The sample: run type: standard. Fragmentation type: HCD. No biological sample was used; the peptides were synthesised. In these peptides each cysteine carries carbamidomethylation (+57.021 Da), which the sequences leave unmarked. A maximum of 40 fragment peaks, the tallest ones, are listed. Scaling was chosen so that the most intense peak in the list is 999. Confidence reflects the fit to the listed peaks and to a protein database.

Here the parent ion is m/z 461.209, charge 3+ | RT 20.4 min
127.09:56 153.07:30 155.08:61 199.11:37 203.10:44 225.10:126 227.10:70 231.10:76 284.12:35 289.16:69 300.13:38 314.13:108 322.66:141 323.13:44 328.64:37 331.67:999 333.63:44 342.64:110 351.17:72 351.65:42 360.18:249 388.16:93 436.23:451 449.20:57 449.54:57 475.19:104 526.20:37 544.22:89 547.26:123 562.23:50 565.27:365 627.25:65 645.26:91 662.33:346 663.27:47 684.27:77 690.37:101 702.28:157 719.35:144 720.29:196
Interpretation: SHYSSTGPEFNR
Reliability: secure
Modifications: none
Chemical formula: C59H84N18O21
Precursor neutral mass: 1380.605 Da
Stretches of unproven order: S1-H2, N11-R12
Ions assigned:
* 331.67 = y5^2+
* 436.23 = y3
* 565.27 = y4
* 662.33 = y5
* 360.18 = y6^2+
* 720.29 = b7
* 702.28 = b7-H2O
* 719.35 = y6
* 322.66 = y5-H2O^2+
* 225.10 = b2
* 547.26 = y4-H2O
* 475.19 = b4
* 388.16 = b3
* 645.26 = b6-H2O
* 544.22 = b5-H2O
* 351.17 = y6-H2O^2+
* 227.10 = int. PE
* 289.16 = y2
* 155.08 = int. GP
* 127.09 = int. GP-CO
* 562.23 = b5
* 663.27 = b6
* 323.13 = b6-H2O^2+
* 351.65 = b7-H2O^2+
* 199.11 = int. PE-CO
* 284.12 = int. GPE